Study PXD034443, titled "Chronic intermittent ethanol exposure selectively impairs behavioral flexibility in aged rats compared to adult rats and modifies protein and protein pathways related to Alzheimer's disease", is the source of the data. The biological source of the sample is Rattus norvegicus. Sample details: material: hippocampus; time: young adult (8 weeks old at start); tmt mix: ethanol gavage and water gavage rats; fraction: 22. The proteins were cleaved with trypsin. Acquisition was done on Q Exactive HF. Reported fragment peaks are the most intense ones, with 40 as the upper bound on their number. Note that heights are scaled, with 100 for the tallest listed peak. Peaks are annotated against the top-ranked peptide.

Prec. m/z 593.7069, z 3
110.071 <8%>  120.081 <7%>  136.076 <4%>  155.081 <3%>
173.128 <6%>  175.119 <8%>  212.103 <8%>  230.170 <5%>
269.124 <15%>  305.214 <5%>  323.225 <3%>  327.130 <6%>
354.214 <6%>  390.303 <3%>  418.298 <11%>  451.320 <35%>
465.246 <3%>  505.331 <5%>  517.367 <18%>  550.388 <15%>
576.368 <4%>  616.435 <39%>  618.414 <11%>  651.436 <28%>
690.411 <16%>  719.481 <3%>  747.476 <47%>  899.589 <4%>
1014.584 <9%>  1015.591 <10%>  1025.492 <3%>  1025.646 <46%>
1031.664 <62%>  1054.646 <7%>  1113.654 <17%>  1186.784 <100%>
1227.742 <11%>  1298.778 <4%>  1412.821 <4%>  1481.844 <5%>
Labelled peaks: 212.103 internal-PGG, 269.124 internal-PGGG, 305.214 whole tag, 390.303 a1, 418.298 b1, 451.320 y1, 517.367 b2, 550.388 y2, 616.435 b3, 651.436 y3, 719.481 a4, 747.476 b4, 1015.591 b8
Top candidate: (+304.21)-IVVMPGGGITVK(+304.21)
Chance of being right: 0.99
Mods: a TMTpro tag on the N-terminus and a TMTpro tag on K12; Chemical formula: C69[13C]14H145N15[15N]4O20S; Calculated monoisotopic mass: 1778.0985 Da; Error: +0.2 ppm; Intensity explained: 39%; Bond coverage: 8 of 11; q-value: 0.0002; Protein match: Copper homeostasis protein cutC homolog (Cutc, A6JHD8); Species: Rattus norvegicus; Measured neutral mass: 1778.099 Da; Residues whose order the peaks leave open: P5-G8